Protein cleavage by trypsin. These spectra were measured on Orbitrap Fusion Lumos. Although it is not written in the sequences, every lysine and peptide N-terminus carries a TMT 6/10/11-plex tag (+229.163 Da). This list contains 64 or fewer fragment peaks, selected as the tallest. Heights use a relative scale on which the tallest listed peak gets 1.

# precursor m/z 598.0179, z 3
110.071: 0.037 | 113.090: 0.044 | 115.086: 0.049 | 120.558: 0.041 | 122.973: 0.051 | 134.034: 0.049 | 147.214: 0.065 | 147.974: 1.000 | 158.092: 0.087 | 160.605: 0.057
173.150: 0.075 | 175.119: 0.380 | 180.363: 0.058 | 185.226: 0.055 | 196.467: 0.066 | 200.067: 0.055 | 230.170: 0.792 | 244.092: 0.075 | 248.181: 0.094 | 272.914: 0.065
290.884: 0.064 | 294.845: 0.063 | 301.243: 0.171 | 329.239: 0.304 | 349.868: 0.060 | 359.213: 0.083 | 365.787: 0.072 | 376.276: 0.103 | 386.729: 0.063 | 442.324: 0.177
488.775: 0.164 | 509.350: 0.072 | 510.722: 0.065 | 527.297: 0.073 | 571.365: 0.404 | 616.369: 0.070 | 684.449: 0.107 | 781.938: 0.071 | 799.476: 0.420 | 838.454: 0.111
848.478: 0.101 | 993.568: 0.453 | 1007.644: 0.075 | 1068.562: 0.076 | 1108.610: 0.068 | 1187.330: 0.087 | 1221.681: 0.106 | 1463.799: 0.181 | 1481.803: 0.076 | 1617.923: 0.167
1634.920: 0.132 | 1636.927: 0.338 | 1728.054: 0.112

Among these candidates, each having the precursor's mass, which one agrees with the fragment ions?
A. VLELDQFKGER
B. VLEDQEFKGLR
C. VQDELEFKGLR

Best fit: A
Matches (b and y ions) = 10 for A, 7 for B and 4 for C.

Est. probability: 99%
Peak assignments: 175.119 = y1; 993.568 = y6; 1221.681 = y8; 1463.799 = y10; 329.239 = b1; 442.324 = b2; 571.365 = b3; 684.449 = b4; 799.476 = b5; 1617.923 = b10; 158.092 = y1-NH3; 848.478 = y5-NH3; 488.775 = y6-NH3 2+; 301.243 = a1; 244.092 = DQ internal; 230.170 = cleaved tag